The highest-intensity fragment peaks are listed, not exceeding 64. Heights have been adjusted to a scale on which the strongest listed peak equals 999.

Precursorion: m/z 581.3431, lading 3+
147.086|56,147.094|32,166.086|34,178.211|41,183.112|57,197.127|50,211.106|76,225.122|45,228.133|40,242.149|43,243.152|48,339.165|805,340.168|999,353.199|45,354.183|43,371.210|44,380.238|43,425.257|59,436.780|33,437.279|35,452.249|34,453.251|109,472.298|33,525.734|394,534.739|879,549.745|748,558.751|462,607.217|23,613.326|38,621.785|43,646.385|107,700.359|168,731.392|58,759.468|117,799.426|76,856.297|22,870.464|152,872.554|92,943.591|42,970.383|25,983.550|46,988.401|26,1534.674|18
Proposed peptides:
1) DRIVSEVAIILRTEK	high, 90%
Elemental formula: C76H136N22O24
Precursor error: -1.3 ppm
Explained intensity: 15%
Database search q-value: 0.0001
Precursor neutral mass: 1741.007 Da
Order not fixed by the main ion series: D1-E6, L11-K15
Interpreted peaks: y6++ at 380.24, y7++ at 436.78, y7++ iso1 at 437.28, y8++ at 472.30, y5 at 646.39, b6 at 700.36, y6 at 759.47, b7 at 799.43, b8 at 870.46, y7 at 872.55, y8 at 943.59, b9 at 983.55

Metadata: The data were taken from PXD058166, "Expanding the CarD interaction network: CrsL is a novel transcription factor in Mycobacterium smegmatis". The sample material stems from Mycolicibacterium smegmatis. Sample conditions: material: cells; genotype: ApeB-FLAG; treatment: anhydrotetracycline induction; dose: 10 ng/mL anhydrotetracycline; time: stationary phase (24 h); medium: Middlebrook 7H9 with 0.2% glycerol and 0.05% Tween 80; extract: anti-FLAG immunoprecipitation eluate. enzyme=trypsin. Instrument: Orbitrap Fusion Lumos; fragmentation: HCD.